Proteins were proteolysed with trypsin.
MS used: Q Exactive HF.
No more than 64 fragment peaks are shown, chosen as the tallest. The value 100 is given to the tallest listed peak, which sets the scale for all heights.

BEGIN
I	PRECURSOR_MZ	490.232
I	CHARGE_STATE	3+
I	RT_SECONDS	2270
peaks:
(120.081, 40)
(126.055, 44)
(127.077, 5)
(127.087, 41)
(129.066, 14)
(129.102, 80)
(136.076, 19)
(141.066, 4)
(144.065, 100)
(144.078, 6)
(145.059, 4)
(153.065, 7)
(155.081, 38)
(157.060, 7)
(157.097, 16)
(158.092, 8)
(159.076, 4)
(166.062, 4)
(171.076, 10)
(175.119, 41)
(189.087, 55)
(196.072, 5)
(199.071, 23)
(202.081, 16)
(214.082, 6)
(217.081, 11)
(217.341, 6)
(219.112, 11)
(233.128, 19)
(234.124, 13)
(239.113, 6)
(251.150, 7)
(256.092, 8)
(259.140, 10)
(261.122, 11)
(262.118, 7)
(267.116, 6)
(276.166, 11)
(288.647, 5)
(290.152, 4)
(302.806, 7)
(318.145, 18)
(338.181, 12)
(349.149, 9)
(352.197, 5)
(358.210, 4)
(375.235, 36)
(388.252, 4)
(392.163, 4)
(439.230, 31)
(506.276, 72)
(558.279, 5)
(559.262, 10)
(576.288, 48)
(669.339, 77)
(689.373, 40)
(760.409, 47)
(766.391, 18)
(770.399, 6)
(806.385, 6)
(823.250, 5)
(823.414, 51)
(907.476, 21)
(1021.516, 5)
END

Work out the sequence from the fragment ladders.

The precursor ion (m/z 490.232, charge 3+) has a neutral mass of 1467.674 Da.

y ladder (C-terminus first), start = water + proton (19.018):
y1 175.119: +156.101 = R
y2 338.181: +163.062 = Y
y3 439.230: +101.049 = T
y4 576.288: +137.058 = H
y5 689.373: +113.085 = L/I
y6 760.409: +71.036 = A
y7 907.476: +147.067 = F
y8 1021.516: +114.040 = N
From the last y ion to the intact peptide (MH+): 447.17 = a gap, left open

From these steps alone: (447.17 Da)NFALHTYR. Leu and Ile weigh the same, so both are written L.

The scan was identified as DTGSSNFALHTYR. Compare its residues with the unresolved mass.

DTGSS weighs 447.160, for the gap of 447.17.
The peptide's calculated mass is 1467.674 Da.

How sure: near certain, 99%
Labelled peaks:
120.081 → F immonium
136.076 → Y immonium
158.092 → y(1)-17
175.119 → y(1)
189.087 → a(2)
199.071 → b(2)-18
217.081 → b(2)
256.092 → b(3)-18
288.647 → y(4)^2+
338.181 → y(2)
349.149 → SNF internal
352.197 → LHT internal
439.230 → y(3)
558.279 → y(4)-18
559.262 → y(4)-17
576.288 → y(4)
689.373 → y(5)
760.409 → y(6)
907.476 → y(7)
1021.516 → y(8)
Likely also present: GVGPYMVTR (2+), giving b(2) 157.097, y(2) 276.166, y(3) 375.235, y(4) 506.276, y(5) 669.339, y(6) 766.391, y(7) 823.414